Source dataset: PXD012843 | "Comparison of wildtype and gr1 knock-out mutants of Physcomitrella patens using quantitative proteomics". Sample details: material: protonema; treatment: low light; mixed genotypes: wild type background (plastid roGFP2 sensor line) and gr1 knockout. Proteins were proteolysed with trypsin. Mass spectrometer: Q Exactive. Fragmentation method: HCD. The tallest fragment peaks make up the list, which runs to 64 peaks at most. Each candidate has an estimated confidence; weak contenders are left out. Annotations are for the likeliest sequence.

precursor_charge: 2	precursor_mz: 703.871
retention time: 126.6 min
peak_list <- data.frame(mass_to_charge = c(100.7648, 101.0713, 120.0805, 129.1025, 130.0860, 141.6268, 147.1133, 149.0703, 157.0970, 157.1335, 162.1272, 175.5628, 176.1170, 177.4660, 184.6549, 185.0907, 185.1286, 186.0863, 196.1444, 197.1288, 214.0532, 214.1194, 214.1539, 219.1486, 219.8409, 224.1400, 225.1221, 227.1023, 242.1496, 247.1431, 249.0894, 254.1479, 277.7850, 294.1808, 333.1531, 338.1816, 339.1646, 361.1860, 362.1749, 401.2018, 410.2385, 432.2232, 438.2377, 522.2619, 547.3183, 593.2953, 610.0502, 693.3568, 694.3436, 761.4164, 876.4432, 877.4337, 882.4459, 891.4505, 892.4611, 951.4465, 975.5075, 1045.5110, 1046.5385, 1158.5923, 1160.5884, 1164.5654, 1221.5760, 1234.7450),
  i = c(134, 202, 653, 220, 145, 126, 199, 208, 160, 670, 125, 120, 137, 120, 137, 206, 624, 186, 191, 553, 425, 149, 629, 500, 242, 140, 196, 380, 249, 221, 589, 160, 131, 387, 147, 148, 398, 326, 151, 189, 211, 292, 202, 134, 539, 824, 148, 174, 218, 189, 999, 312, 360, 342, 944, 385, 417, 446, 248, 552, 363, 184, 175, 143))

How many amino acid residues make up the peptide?
Length: 13 residues.

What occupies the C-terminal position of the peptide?
Arginine (R)

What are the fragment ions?
ion	m/z
y5	547.3183
y7 +VD	761.4164
y8 +D	876.4432
y9 +V	975.5075
y10 +A	1046.5385
y11 +N	1160.5884
b2 +VF	247.1431
b3 +N	361.1860
b4 +A	432.2232
a2	219.1486
FNA internal	333.1531
imm F	120.0805

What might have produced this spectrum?
1) VFNAVDVDGTITR | 0.99

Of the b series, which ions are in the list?
b2, b3 and b4.

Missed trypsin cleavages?
No, none.